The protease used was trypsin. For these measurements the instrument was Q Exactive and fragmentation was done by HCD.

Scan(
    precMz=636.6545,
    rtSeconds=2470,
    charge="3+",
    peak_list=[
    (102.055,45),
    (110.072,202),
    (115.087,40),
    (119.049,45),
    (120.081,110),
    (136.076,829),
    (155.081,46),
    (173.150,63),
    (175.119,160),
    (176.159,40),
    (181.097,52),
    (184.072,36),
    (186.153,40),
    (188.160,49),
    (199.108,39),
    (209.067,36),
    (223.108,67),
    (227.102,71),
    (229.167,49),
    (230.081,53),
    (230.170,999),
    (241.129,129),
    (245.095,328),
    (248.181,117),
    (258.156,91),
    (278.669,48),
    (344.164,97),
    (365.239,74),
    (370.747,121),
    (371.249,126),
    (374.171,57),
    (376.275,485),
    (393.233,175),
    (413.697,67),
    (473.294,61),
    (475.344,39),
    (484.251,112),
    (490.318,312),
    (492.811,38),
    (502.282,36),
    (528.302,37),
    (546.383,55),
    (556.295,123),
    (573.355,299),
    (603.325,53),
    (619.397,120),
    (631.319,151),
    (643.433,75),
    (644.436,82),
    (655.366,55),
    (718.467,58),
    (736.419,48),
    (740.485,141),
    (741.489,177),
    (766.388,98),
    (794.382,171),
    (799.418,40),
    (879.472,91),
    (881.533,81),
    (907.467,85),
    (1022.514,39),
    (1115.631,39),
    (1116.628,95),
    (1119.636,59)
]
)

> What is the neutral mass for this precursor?
It is 1906.942 Da, since (m/z − 1.00728) × 3 gives that value.

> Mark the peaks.
230.170 cleaved tag; 136.076 Y immonium; 376.275 y1; 490.318 y2; 573.355 y3-CH4SO; 794.382 b6; 631.319 b5; 241.129 b2-NH3; 484.251 b4; 120.081 F immonium; 766.388 a6; 258.156 b2; 879.472 a7; 907.467 b7; 473.294 y2-NH3; 374.171 int PEF; 603.325 a5; 736.419 y4-CH4SO; 102.055 E immonium

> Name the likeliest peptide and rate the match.
TRPEFYLNSYM(ox)NK(tmt) [99%]

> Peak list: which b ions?
b2, b4, b5, b6 and b7.

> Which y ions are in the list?
y1 and y2.

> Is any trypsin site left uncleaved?
No missed sites.

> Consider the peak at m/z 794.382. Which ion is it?
m/z 794.382 is b6: the first 6 residues (TRPEFY), charge 1+.